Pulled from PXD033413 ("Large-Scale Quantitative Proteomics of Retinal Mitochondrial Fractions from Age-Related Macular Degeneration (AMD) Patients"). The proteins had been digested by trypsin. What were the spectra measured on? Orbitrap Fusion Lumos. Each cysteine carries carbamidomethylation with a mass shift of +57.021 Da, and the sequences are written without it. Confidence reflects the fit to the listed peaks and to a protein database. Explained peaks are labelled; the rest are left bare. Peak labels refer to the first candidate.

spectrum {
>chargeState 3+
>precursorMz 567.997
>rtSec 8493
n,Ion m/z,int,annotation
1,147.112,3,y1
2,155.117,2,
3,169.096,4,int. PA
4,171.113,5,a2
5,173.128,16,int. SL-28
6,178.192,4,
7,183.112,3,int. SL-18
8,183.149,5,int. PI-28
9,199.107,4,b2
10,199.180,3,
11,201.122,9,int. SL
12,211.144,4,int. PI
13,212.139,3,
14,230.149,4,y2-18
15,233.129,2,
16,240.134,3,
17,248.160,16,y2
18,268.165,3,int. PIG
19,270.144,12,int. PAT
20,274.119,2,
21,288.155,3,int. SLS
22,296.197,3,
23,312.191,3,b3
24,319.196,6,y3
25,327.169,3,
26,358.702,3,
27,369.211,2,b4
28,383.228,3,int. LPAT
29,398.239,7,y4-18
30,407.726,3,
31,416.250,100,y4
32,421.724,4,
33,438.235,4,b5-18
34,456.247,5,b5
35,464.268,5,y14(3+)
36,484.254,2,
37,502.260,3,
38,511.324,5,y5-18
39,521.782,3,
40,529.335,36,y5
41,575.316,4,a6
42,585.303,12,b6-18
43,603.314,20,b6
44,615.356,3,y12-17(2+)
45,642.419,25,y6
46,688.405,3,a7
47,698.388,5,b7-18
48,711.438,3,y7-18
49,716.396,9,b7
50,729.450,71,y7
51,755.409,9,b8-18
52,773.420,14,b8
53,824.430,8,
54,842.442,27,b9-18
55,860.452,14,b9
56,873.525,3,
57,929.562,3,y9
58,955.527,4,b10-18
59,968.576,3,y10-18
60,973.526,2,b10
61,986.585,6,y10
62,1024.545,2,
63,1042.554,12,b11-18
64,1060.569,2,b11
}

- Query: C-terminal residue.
  Lysine [K].

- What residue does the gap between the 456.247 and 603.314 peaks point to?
  A difference of 147.067 is observed; it matches phenylalanine (F), residue mass 147.068.

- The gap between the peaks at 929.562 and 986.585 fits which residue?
  The residue mass of glycine (G) is 57.021, which matches the gap of 57.023.

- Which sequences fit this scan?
  TPIGSFLGSLSLLPATK
Certainty: 99%
Other possibilities: -